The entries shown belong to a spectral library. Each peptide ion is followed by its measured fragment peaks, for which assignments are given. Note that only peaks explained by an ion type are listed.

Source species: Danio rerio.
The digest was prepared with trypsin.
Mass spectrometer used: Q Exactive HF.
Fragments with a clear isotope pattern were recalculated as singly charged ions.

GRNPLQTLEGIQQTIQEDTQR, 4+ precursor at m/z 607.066
175.120:0.35 y1
328.174:0.37 b3
404.224:0.27 y3
519.253:0.16 y4
538.309:0.20 b5
648.293:0.34 y5
749.399:0.14 b7-H2O
759.333:0.16 y6-NH3
767.409:0.15 b7
776.352:1.00 y6
889.433:0.25 y7
990.484:0.37 y8
Confidence: almost certain, 99%

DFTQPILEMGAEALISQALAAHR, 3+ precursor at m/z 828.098
175.120:0.35 y1
235.108:0.99 a2
263.103:0.44 b2
346.141:0.38 b3-H2O
364.152:0.22 b3
638.378:0.23 y6
769.914:0.14 y15^2
834.430:0.14 y16^2
853.461:1.00 y8
966.549:0.34 y9
1150.665:0.17 y11
1279.696:0.19 y12
1407.755:0.48 y14
1538.802:0.21 y15
1991.064:0.86 y19
Confidence: almost certain, 99%

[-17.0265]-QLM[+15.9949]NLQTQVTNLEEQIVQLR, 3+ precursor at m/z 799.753
175.119:0.18 y1
200.140:0.08 NL-CO internal
216.099:0.07 TN internal
228.134:0.08 NL internal
230.114:0.09 QT internal
240.098:0.05 EQ-H2O internal
243.133:0.05 LE internal
258.108:0.03 EQ internal
262.086:0.08 M[+15.9949]N internal
288.203:0.23 y2
308.160:0.03 b3-CH4SO
329.183:0.06 TQV internal
357.176:0.03 NLE internal
358.172:0.04 QTQ internal
372.158:0.57 b3
399.236:0.03 y3-NH3
416.262:0.48 y3
422.201:0.04 b4-CH4SO
457.242:0.05 NLQT internal
458.207:0.20 a4
486.201:0.62 b4
515.331:0.75 y4
535.287:0.05 b5-CH4SO
571.291:0.13 a5
599.286:1.00 b5
628.416:0.39 y5
710.321:0.09 b6-NH3
727.341:0.06 b6
739.449:0.04 y6-NH3
756.473:0.46 y6
810.384:0.05 b7-H2O
828.394:0.18 b7
867.505:0.05 y7-H2O
885.516:0.85 y7
938.438:0.03 b8-H2O
939.432:0.05 b8-NH3
996.541:0.15 y8-H2O
1014.557:0.93 y8
1038.498:0.11 b9-NH3
1055.520:0.20 b9
1127.639:0.31 y9
1241.689:0.35 y10
1325.697:0.07 y11-NH3
1342.733:0.45 y11
1383.682:0.04 b12
1441.800:0.13 y12
1780.947:0.08 y15-H2O
Confidence: almost certain, 99%